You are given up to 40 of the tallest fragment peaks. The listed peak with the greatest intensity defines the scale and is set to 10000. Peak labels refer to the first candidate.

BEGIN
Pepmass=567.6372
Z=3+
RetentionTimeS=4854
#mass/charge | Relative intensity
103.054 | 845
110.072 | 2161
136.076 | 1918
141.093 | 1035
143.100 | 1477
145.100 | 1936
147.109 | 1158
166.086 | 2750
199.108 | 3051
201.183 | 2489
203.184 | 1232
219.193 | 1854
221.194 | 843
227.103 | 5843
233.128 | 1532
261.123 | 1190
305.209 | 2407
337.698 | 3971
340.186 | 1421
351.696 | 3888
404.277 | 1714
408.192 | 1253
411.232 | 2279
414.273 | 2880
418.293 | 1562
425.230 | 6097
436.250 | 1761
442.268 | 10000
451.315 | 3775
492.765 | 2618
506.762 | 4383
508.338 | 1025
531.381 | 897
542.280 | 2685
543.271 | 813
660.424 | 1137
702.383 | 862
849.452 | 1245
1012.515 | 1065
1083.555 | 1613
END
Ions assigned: 166.086 [y1], 442.268 [b1], 702.383 [b3], 351.696 [b3^2+], 849.452 [b4], 425.230 [b4^2+], 1012.515 [b5], 506.762 [b5^2+], 1083.555 [b6], 542.280 [b6^2+], 414.273 [a1], 199.108 [PE-28 internal], 227.103 [PE internal], 233.128 [PY-28 internal], 261.123 [PY internal], 340.186 [PEL internal], 408.192 [PYF internal], 110.072 [immonium H], 136.076 [immonium Y]
Putative peptide: (+304.21)-HPYFYAPELLF
Confidence in the match: near certain, 99%
Mods: an iTRAQ 8-plex tag on the N-terminus
Elemental formula: C79[13C]7H117N16[15N]O19
Calculated mass: 1699.8917 Da
Mass error: -1.1 ppm
Bonds covered: 6 of 10
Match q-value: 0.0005
Protein: Albumin (ALB, P02768)

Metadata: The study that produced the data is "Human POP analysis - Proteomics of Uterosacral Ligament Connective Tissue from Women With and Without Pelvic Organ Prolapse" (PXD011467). Species: Homo sapiens. Recorded for this sample: material: uterosacral ligament connective tissue. Protein digestion was performed with trypsin. Instrument used: Q Exactive.